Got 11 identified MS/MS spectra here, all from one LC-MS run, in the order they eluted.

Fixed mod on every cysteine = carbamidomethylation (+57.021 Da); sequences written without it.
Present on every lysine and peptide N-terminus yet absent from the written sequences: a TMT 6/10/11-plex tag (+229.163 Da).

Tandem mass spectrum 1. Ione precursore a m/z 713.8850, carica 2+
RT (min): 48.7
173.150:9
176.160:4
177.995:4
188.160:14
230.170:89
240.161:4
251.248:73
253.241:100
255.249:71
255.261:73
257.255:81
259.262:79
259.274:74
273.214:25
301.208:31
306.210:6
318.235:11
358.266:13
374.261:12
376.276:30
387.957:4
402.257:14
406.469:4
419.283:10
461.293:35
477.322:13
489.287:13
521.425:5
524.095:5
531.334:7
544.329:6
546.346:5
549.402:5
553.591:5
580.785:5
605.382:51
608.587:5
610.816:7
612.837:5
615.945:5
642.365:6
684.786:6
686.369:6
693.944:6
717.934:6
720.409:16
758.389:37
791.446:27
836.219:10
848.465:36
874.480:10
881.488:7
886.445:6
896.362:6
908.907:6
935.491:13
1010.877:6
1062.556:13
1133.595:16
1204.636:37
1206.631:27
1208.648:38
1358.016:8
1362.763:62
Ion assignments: y1 +K 376.276; y2 +T 477.322; y3 +Q 605.382; y4 +D 720.409; y5 +A 791.446; b1 +A 301.208; b2 +T 402.257; b3 +S 489.287; y1-H2O 358.266; y6-CH4SO 874.480; y8-CH4SO 1062.556; b6-CH4SO 758.389; b7-CH4SO 886.445; a1 273.214; a2 374.261; a3 461.293; tag ion 230.170
Best candidate: ATSM[+15.9949]ADQTK (99%)
Protein's organism: Mytilus galloprovincialis; Stretches of unproven order: none

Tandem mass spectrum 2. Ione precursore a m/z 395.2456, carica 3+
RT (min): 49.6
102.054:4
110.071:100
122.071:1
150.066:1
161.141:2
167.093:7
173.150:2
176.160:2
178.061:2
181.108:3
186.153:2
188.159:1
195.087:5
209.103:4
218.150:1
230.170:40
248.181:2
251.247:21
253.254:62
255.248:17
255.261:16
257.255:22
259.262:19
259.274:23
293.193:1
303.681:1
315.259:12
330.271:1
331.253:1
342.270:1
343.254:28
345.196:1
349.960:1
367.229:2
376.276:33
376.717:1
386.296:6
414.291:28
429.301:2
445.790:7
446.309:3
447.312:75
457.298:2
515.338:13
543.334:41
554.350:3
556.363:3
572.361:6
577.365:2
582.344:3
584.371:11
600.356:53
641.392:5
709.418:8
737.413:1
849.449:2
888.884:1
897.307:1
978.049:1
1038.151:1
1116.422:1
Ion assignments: y1 +K 376.276; y2 +A 447.312; y3 +H 584.371; y4 +G 641.392; b1 +L 343.254; b2 +A 414.291; b3 +E 543.334; b4 +G 600.356; b5 +H 737.413; y2-H2O 429.301; y5-H2O++ 376.717; b4-H2O 582.344; a1 315.259; a2 386.296; a3 515.338; a4 572.361; a5 709.418; int GH-CO 167.093; int HA-CO 181.108; int GH 195.087; int HA 209.103; Imm-E 102.054; Imm-H 110.071; tag ion 230.170
Best candidate: LAEGHAK (99%)
Stretches of unproven order: none

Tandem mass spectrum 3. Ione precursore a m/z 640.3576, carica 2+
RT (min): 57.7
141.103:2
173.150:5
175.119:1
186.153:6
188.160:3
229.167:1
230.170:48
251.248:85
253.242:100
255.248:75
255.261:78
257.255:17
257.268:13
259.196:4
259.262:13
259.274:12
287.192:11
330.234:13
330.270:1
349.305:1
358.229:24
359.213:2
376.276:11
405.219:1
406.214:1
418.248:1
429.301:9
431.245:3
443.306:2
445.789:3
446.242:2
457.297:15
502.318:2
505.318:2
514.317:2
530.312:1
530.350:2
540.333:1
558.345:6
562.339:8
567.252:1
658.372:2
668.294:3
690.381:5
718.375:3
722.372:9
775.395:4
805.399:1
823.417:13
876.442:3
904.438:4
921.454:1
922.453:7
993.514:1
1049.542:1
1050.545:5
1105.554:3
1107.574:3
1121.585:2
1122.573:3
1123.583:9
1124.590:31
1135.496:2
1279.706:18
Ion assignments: y1 +K 376.276; y2 +E 505.318; y3 +G 562.339; y4 +C 722.372; y5 +T 823.417; y7 +AV 993.514; b1 +G 287.192; b2 +A 358.229; b3 +V 457.297; b4 +T 558.345; b5 +C 718.375; b6 +G 775.395; b7 +E 904.438; y5-H2O 805.399; b4-H2O 540.333; a1 259.196; a2 330.234; a3 429.301; a4 530.350; a5 690.381; a7 876.442; prec 1279.706; tag ion 230.170
Best candidate: GAVTCGEK (99%)
Protein's organism: Mytilus galloprovincialis; Stretches of unproven order: none

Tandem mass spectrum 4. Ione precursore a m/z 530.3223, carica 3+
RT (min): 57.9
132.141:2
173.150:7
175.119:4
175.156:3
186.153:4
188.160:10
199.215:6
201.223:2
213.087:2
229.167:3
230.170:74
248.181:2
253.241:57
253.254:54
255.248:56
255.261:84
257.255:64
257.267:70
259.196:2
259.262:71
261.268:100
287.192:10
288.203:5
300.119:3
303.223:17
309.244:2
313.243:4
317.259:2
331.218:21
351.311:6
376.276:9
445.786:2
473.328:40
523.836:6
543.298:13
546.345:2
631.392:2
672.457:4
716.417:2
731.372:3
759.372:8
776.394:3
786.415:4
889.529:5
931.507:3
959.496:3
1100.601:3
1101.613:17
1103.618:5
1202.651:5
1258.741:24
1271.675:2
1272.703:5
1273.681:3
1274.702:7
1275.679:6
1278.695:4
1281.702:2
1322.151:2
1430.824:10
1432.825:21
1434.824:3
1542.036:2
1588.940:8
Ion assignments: y1 +K 376.276; y2 +P 473.328; y5++ +SEK 523.836; y7 +PD 1258.741; b1 +T 331.218; b3 +PD 543.298; b5 +SE 759.372; a1 303.223; a5 731.372; tag ion 230.170
Best candidate: TPDSEKPK (90%)
Protein's organism: Mytilus galloprovincialis; Stretches of unproven order: P2-D3, S4-E5

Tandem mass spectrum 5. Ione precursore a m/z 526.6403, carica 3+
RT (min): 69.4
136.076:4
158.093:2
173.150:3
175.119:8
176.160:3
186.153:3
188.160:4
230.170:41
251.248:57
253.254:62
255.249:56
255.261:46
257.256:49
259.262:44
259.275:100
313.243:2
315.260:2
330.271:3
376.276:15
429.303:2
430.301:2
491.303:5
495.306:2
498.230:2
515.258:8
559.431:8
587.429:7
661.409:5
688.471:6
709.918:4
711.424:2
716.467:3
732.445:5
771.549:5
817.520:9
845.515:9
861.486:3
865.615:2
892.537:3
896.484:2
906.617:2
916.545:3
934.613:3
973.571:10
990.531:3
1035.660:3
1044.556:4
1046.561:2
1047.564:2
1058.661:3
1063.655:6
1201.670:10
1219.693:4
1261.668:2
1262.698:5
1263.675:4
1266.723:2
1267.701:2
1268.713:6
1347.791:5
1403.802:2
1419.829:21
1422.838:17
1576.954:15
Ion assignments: y1 +R 175.119; y4 +PNE 515.258; b1 +K 587.429; b3 +LA 771.549; b4 +Y 934.613; b5 +E 1063.655; b8 +PNE 1403.802; y1-NH3 158.093; y4-NH3 498.230; a1 559.431; a4 906.617; a5 1035.660; Imm-Y 136.076; tag ion 230.170
Best candidate: KLAYEPNER (90%)
Protein's organism: Mytilus galloprovincialis; Stretches of unproven order: L2-A3, P6-E8

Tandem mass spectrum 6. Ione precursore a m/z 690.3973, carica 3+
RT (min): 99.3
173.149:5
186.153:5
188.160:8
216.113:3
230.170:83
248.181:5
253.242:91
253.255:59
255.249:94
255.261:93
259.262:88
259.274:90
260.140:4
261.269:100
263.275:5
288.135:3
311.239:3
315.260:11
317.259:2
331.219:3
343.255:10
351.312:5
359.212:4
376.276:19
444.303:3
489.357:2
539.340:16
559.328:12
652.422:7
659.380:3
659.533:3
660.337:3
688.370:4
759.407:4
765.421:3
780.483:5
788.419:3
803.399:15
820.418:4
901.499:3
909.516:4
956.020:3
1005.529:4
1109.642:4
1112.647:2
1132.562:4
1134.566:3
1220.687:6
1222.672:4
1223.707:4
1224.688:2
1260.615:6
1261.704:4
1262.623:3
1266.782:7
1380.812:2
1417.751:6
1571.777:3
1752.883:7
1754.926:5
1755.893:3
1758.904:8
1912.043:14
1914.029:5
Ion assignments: y1 +K 376.276; y2 +Y 539.340; y3 +I 652.422; y4 +Q 780.483; y5 +E 909.516; y6 +K 1266.782; b1 +L 343.255; b2 +T 444.303; b3 +D 559.328; b4 +E 688.370; b5 +D 803.399; b8 +KEQ 1417.751; a1 315.260; tag ion 230.170
Best candidate: LTDEDKEQIYK (90%)
Protein's organism: Mytilus galloprovincialis; Stretches of unproven order: none

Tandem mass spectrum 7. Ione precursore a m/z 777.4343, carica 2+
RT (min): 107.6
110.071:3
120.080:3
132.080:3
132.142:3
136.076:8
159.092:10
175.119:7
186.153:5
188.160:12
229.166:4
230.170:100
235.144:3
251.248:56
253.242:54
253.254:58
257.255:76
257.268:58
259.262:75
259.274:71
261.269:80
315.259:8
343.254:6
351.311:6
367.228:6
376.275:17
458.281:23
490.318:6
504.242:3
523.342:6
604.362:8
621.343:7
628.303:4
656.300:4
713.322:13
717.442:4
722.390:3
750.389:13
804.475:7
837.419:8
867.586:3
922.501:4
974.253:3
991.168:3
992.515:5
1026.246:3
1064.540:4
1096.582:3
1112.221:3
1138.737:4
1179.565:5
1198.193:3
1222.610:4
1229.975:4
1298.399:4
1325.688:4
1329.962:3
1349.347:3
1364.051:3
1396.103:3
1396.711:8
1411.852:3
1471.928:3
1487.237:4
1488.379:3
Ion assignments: y1 +K 376.275; y2 +N 490.318; y3 +N 604.362; y4 +L 717.442; y5 +S 804.475; y7 +YE 1096.582; b1 +L 343.254; b2 +D 458.281; b3 +Y 621.343; b4 +E 750.389; b5 +S 837.419; b7 +LN 1064.540; a1 315.259; a4 722.390; Imm-Y 136.076; tag ion 230.170
Best candidate: LDYESLNNK (90%)
Protein's organism: Mytilus galloprovincialis; Stretches of unproven order: none

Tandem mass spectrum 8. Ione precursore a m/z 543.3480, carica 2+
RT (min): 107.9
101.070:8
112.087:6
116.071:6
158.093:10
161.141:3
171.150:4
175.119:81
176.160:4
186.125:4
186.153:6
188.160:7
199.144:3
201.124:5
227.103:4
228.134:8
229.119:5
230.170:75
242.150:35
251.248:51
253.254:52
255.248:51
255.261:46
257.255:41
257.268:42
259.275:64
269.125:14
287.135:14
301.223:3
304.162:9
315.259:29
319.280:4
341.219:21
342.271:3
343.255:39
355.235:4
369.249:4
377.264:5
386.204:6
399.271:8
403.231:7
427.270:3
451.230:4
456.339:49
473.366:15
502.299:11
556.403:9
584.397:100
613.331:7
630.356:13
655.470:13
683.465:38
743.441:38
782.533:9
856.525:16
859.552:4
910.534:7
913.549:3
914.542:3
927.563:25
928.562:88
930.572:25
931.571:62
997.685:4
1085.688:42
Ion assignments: y1 +R 175.119; y2 +E 304.162; y3 +V 403.231; y4 +V 502.299; y5 +Q 630.356; y6 +L 743.441; b1 +I 343.255; b2 +L 456.339; b3 +Q 584.397; b4 +V 683.465; b5 +V 782.533; y1-NH3 158.093; y2-NH3 287.135; y3-NH3 386.204; y5-NH3 613.331; a1 315.259; a3 556.403; a4 655.470; prec 1085.688; int LQV 341.219; Imm-Q 101.070; Imm-R-NH3 112.087; tag ion 230.170
Best candidate: ILQVVER (99%)
Protein's organism: Mytilus galloprovincialis; Stretches of unproven order: none

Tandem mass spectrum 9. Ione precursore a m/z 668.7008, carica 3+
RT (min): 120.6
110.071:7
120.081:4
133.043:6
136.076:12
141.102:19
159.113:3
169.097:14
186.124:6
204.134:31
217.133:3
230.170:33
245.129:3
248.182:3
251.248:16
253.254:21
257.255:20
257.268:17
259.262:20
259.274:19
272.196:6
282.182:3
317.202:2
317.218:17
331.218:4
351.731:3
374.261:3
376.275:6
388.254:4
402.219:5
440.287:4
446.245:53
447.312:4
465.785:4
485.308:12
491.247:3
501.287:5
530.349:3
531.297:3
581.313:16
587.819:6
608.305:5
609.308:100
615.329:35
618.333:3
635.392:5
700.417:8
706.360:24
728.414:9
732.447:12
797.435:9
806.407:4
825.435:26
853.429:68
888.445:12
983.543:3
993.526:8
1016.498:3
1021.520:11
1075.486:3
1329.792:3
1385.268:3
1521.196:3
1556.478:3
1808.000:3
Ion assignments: y1 +K 376.275; y2 +A 447.312; y4 +ST 635.392; y5 +P 732.447; b2 +GD 402.219; b3 +V 501.287; b4 +N 615.329; b5 +I 728.414; b6 +C 888.445; y3-H2O 530.349; a5 700.417; Imm-C(cam) 133.043; tag ion 230.170
Best candidate: GDVNICIVGDPSTAK (90%)
Protein's organism: Mytilus galloprovincialis; Stretches of unproven order: G1-D2, I7-D10, S12-T13

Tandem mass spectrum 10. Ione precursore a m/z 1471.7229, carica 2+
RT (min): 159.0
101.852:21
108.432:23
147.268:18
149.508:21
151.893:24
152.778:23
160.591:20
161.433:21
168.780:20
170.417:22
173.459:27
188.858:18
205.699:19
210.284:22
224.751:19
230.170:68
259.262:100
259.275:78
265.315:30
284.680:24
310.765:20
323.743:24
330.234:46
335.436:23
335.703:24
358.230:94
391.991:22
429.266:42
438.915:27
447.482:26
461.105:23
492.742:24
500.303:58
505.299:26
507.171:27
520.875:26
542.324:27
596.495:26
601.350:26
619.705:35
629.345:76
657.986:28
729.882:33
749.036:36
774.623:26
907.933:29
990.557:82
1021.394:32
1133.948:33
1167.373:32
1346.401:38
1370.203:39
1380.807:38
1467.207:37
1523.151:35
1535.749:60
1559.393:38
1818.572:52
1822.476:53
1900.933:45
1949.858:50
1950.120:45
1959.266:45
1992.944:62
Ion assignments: y10 990.557; b1 +Q 358.230; b2 +A 429.266; b3 +A 500.303; b4 +E 629.345; b11 1535.749; a1 330.234; a4 601.350; tag ion 230.170
Best candidate: QAAEICNYLDQSQSDASLVSAISSR (90%)
Protein's organism: Mytilus galloprovincialis; Stretches of unproven order: I5-Q11, S12-D15, A16-R25

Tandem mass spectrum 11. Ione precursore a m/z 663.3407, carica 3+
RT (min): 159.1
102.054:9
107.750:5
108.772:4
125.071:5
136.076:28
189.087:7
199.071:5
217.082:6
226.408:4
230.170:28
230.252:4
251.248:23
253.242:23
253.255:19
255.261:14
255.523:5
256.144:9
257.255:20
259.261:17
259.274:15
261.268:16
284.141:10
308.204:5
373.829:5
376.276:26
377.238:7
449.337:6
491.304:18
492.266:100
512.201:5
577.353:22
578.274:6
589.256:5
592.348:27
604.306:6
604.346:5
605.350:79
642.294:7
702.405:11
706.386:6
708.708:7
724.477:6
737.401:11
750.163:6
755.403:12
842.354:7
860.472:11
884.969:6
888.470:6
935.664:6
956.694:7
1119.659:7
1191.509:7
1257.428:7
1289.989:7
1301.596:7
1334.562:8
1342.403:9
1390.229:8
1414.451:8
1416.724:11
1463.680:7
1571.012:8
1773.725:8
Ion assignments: y1 +K 376.276; y2 +D 491.304; y3 +T 592.348; b1 +F 377.238; b2 +D 492.266; b3 +I 605.350; b4 +P 702.405; y4-H2O 737.401; a3 577.353; int ES-CO 189.087; int ES-H2O 199.071; int ES 217.082; int PW-CO 256.144; int PW 284.141; Imm-E 102.054; Imm-Y 136.076; tag ion 230.170
Best candidate: FDIPWESEYTDK (99%)
Protein's organism: Mytilus galloprovincialis; Stretches of unproven order: W5-Y9

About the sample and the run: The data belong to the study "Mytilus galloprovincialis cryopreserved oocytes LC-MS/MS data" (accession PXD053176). Derived from Mytilus galloprovincialis. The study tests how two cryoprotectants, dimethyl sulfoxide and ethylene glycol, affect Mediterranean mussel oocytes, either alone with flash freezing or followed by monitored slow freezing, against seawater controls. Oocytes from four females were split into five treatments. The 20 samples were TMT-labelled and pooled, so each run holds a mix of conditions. Recorded for this sample: material: oocytes; multiplexed conditions: seawater control, DMSO 1.5 M, ethylene glycol 1.5 M, each cryoprotectant with flash freezing or monitored slow freezing; fraction: 4. Digestion of the proteins employed trypsin. Recorded on LTQ Orbitrap Elite.